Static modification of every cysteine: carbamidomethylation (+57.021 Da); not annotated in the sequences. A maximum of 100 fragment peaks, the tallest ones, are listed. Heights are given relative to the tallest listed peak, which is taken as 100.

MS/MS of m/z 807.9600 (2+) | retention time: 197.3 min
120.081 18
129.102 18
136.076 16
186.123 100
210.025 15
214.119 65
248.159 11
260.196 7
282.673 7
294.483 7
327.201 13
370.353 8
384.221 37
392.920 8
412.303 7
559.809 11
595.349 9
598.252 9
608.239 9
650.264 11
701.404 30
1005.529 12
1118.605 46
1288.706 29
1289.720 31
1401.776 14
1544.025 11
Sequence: NVLGIIEEVMKELK, 0.90
PTMs: none | Chemical formula: C72H127N17O22S | Intensity explained: 74% | Bond coverage: 6 of 13 | Protein match: Heterogeneous nuclear ribonucleoprotein K homolog (hrpk-1, P91277) | Location: 181-194 | Species: Caenorhabditis elegans | Measured neutral mass: 1613.905 Da
Annotated peaks: y1-H2O (129.102); a2 (186.123); b2 (214.119); y2 (260.196); b3 (327.201); b4 (384.221); y9++ (559.809); y12++ (701.404); y8 (1005.529); y9 (1118.605); y11 (1288.706); y11 isotope (1289.720); y12 (1401.776)

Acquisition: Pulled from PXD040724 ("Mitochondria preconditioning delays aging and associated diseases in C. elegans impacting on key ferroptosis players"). The biological material was derived from Caenorhabditis elegans. Experimental condition: material: whole worms; extract: tryptic digest of worm lysate. The proteins had been digested by trypsin. The data come from Q Exactive.